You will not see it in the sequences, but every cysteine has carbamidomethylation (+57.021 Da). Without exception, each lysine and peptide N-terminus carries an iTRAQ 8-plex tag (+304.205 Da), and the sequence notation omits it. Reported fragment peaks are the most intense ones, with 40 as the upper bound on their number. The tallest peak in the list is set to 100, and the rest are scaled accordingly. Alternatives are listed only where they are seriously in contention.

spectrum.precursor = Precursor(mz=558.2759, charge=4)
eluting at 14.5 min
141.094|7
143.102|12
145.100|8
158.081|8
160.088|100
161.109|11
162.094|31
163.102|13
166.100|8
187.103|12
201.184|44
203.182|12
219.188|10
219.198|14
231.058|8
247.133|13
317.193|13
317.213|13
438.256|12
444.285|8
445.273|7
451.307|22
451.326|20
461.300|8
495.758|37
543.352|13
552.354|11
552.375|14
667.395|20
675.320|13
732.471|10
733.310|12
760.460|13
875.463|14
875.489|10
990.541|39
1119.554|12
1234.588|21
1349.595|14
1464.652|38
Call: RVAEDDEDDDVDTK [very strong]
Theoretical neutral mass: 2229.0858 Da
Matched intensity: 35%
Precursor neutral mass: 2229.074 Da
Peaks accounted for: b5++ at 438.256; y1 at 451.326; b6++ at 495.758; b2-NH3 at 543.352; y2 at 552.375; y3 at 667.395; b9++ at 675.320; a4 at 732.471; b4 at 760.460; b5 at 875.489; b7 at 1119.554; b8 at 1234.588; b9 at 1349.595; b10 at 1464.652

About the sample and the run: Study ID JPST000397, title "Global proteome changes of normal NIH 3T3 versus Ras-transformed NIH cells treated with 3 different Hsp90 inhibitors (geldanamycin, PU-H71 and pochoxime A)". The sample was sourced from Mus musculus. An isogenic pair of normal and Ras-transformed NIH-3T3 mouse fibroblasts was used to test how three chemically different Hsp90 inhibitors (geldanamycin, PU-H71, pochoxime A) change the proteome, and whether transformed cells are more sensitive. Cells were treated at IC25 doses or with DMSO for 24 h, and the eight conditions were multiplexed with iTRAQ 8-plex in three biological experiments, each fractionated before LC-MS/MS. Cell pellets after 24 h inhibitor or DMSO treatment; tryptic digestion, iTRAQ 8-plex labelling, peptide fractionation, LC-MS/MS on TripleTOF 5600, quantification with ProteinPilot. The sample: material: cultured fibroblast cells; time: 24 h treatment; medium: DMEM with 10% fetal bovine serum; mixed in run: normal NIH-3T3 and Ras-transformed NIH-3T3 cells treated with vehicle (DMSO), geldanamycin, PU-H71 or pochoxime A. Protease: trypsin. Acquisition was done on TripleTOF 5600.